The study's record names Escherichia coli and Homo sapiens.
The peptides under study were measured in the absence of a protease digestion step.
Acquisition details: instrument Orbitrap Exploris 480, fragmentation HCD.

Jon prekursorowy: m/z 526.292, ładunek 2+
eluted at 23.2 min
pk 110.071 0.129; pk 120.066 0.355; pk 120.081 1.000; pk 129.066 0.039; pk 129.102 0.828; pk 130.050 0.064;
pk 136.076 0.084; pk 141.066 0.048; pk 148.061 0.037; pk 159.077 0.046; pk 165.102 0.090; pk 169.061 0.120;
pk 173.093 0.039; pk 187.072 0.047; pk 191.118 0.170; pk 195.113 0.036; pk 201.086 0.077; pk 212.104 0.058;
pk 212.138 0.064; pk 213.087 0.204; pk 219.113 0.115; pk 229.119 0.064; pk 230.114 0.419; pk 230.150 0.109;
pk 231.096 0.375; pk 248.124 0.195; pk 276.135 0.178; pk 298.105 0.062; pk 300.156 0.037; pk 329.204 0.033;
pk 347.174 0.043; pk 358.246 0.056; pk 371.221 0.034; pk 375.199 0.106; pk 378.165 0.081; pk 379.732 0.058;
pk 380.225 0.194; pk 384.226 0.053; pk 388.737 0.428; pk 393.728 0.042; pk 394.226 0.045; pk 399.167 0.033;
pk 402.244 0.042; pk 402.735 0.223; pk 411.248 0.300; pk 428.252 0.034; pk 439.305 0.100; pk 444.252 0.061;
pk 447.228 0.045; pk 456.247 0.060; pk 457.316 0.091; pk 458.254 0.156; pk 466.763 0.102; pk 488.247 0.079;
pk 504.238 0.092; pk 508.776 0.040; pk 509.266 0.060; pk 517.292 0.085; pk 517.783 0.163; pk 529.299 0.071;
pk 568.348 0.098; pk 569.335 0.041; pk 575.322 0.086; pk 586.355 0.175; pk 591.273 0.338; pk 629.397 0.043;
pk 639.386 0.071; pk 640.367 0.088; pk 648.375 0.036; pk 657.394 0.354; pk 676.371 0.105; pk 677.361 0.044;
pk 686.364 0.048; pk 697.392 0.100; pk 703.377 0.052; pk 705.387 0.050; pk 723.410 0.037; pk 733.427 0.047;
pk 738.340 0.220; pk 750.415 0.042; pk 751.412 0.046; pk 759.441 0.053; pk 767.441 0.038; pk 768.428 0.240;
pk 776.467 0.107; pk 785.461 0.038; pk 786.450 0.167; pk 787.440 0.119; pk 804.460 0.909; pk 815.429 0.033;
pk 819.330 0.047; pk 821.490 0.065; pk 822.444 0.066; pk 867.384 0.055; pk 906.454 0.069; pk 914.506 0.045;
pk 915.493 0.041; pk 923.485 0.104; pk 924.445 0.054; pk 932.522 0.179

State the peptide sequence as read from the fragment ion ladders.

The uncharged mass of the precursor at m/z 526.292 (2+) is 1050.569 Da.

y ions in order from the C-terminus, measured from water plus a proton (19.018):
y1 120.066: +101.048 = T
y2 248.124: +128.058 = Q
y 822.444: +574.320 = a gap (residues unknown)
y 923.485: +101.041 = T
From the last y ion up to MH+: 128.09 = K

With a proton (1.007) as the starting point, the b ladder from the N-terminus reads:
b2 230.150: +229.143 = possibly K + T (order not shown)
b3 358.246: +128.096 = K
b4 457.316: +99.070 = V
b5 586.355: +129.039 = E
b6 657.394: +71.039 = A
b7 804.460: +147.066 = F
b8 932.522: +128.062 = Q
Whole peptide (MH+, less water) minus the last b ion: 101.04 = T

The spectrum matches KTKVEAFQT, whose calculated mass is 1050.571 Da.

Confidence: 99%
Fragment annotation: imm. F at 120.081, b7 at 804.460, y2-H2O at 230.114, y2-NH3 at 231.096, y1 at 120.066, b6 at 657.394, b7 2+ at 402.735, y2 at 248.124, b8 at 932.522, int(FQ) at 276.135, b5 at 586.355, int(AF-CO) at 191.118, b7-H2O at 786.450, precursor-NH3 2+ at 517.783, b8-NH3 2+ at 458.254, b7-NH3 at 787.440, int(AF) at 219.113, b2 at 230.150, a7 at 776.467, y8 at 923.485, b8 2+ at 466.763, b4-H2O at 439.305, b5-H2O at 568.348, b4 at 457.316, b6-NH3 at 640.367, precursor-H2O 2+ at 517.292, y3-NH3 at 378.165, int(EA) at 201.086, b6-H2O at 639.386, y8-NH3 at 906.454, y7 at 822.444, int(VE) at 229.119, b2-H2O at 212.138, b3 at 358.246, b8-H2O at 914.506, int(VEAF) at 447.228, b7-NH3 2+ at 394.226, a6 at 629.397, int(AFQ) at 347.174, b7-H2O 2+ at 393.728, b8-NH3 at 915.493, b5-NH3 at 569.335, int(EA-CO) at 173.093, int(VEA) at 300.156, int(KVEA) at 428.252, b6 2+ at 329.204
Probable second peptide in the scan: EGEFSEARE [z=2] - y1 at 148.061, b2 at 187.072, y3 at 375.199, y5 at 591.273, y6 at 738.340, y7 at 867.384